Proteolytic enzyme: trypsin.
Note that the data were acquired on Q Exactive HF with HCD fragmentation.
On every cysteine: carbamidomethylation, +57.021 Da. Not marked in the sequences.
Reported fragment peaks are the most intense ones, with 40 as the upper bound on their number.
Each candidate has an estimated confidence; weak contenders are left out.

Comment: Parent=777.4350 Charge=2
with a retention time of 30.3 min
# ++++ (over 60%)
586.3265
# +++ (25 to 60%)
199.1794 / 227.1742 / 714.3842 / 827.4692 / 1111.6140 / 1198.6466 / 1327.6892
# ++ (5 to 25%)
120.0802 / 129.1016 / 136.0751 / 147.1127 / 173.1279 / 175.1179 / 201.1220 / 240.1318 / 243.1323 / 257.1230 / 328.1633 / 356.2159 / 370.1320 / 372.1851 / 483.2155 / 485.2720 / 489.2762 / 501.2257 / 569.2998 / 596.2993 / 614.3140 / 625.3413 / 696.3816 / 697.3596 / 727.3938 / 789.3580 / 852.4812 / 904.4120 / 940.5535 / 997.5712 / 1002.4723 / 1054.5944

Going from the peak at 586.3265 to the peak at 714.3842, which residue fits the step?
The interval measures 128.0577 and matches glutamine (Q), residue mass 128.0586.

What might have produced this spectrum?
LVETGGGLIQPGGSLR (confidence 0.99)

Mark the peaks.
175.12 y1+ +R | 489.28 y5+ | 586.33 y6+ +P | 714.38 y7+ +Q | 827.47 y8+ +I | 940.55 y9+ +L | 997.57 y10+ +G | 1054.59 y11+ +G | 1111.61 y12+ +G | 614.31 b7+ | 727.39 b8+ +L | 569.30 y6-NH3+ | 696.38 y7-H2O+ | 697.36 y7-NH3+ | 596.30 b7-H2O+ | 173.13 internal-SL-CO | 199.18 internal-LI-CO | 201.12 internal-SL | 227.17 internal-LI

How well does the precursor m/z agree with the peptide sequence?
The error is -1.2 ppm, given a calculated m/z of 777.4359.

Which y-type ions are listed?
y1, y5, y6, y7, y8, y9, y10, y11 and y12.